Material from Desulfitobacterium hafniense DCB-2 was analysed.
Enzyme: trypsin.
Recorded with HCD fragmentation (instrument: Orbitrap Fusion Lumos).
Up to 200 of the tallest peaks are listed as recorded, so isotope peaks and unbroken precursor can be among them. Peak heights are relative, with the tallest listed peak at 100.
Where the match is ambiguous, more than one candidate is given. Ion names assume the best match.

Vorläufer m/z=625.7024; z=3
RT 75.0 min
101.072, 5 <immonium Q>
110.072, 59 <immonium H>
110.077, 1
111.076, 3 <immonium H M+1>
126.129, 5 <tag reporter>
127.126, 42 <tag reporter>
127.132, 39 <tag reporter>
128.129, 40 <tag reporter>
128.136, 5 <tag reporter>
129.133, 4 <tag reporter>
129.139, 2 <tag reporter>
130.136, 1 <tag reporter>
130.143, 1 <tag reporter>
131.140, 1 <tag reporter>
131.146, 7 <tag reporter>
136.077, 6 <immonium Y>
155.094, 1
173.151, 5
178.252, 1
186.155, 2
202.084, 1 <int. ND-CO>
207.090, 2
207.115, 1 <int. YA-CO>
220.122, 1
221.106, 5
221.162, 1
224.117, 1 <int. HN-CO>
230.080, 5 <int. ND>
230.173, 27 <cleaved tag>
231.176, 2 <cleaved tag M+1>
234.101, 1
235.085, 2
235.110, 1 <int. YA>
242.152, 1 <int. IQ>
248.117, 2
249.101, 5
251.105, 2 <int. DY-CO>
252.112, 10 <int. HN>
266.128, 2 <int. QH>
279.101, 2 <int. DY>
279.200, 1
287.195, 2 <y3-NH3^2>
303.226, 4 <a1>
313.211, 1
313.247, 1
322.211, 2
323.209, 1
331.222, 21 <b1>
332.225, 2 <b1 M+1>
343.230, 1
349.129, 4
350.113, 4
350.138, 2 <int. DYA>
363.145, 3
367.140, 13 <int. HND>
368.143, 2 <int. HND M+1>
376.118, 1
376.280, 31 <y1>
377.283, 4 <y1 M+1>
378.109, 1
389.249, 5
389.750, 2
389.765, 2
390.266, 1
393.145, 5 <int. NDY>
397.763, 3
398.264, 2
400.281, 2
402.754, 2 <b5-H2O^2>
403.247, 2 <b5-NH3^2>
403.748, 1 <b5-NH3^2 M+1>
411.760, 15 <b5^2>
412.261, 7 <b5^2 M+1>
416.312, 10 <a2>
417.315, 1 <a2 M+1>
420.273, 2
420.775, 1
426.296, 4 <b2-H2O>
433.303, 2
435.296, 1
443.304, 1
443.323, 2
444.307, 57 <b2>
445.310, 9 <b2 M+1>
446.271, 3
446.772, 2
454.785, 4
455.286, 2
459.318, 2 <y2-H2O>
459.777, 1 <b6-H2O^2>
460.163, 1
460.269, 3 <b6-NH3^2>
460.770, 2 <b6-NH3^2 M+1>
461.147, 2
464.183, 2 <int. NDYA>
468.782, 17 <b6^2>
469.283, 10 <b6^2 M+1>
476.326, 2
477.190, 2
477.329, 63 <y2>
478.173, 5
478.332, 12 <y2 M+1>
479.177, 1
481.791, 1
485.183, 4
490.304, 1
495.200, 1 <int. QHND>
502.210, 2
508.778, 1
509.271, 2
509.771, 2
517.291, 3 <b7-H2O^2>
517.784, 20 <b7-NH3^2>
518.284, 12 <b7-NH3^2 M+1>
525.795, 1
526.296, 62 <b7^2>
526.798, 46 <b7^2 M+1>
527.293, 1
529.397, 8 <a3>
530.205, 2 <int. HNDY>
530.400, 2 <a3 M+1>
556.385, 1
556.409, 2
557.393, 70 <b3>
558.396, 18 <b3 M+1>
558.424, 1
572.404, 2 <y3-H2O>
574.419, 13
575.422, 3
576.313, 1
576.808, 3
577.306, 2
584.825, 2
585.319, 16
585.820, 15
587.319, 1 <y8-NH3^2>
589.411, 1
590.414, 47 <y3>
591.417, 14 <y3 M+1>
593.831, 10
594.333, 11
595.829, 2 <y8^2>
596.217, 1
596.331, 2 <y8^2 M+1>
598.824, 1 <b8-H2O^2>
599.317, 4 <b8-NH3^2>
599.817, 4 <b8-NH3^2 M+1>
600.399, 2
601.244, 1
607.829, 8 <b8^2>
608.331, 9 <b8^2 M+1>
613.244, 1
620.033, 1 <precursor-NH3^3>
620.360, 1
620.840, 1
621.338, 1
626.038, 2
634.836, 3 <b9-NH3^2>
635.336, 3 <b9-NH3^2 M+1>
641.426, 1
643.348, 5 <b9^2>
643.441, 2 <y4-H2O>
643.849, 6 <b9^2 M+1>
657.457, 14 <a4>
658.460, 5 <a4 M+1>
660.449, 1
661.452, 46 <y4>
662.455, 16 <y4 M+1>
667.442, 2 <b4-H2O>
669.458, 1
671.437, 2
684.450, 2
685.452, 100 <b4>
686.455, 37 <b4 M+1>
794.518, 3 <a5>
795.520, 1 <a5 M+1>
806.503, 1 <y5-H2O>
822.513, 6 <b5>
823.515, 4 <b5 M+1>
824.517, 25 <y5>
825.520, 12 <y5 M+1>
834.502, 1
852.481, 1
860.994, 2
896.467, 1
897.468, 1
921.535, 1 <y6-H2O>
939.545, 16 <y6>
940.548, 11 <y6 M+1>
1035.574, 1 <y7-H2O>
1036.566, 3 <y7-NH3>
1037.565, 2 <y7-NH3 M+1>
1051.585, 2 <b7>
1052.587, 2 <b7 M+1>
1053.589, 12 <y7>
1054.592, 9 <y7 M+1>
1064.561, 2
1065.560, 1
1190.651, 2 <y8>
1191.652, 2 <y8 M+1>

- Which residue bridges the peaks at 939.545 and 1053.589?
  A difference of 114.044 is observed; it matches asparagine (N), residue mass 114.043.

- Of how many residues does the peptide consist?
  12 residues in total.

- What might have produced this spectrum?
  (+229.16)-TIIQHNDYALTK(+229.16) [0.99]

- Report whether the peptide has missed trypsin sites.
  No.

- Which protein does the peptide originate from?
  NAD-dependent epimerase/dehydratase (Dhaf_0893, B8FY69), residues 130 to 141.